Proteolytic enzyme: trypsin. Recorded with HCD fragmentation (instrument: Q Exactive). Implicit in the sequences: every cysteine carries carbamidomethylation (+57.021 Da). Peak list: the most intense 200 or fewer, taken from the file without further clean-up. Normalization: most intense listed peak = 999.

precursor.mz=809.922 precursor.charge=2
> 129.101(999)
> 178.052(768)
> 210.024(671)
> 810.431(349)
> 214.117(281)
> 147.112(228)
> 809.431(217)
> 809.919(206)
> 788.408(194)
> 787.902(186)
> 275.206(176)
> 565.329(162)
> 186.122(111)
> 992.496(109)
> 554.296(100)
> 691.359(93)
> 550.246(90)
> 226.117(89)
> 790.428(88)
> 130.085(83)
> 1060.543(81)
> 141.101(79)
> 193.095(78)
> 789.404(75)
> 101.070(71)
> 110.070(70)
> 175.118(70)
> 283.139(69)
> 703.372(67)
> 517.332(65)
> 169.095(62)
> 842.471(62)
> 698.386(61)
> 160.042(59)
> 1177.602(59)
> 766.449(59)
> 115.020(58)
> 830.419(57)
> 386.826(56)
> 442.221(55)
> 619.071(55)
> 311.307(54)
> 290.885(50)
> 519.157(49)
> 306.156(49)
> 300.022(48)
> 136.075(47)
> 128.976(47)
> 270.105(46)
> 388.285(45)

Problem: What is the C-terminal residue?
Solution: Lysine, K.

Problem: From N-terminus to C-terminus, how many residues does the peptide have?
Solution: The peptide is 16 residues long.

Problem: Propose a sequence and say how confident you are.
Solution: GGVLDGKAMSADEIKK
Certainty: firm

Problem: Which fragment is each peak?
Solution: 147.112 is y1 +K; 275.206 is y2 +K; 388.285 is y3 +I; 517.332 is y4 +E; 790.428 is y7 +SAD; 992.496 is y9 +AM; 1177.602 is y11 +GK; 703.372 is y13^2+ +LD; 214.117 is b3 +GGV; 442.221 is b5 +LD; 698.386 is b8 +GKA; 129.101 is y1-H2O; 130.085 is y1-NH3; 186.122 is a3; 809.919 is prec^2+

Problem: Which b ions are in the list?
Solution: b3, b5 and b8.

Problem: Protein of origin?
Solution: Large ribosomal subunit protein uL10 (rplJ, P41103), residues 107 to 122.

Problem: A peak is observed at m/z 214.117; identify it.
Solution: For m/z 214.117, the assignment is b3: the first 3 residues (GGV), charge 1+.

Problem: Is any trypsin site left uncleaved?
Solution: Cleavage was missed after K7 and K15, for a total of 2.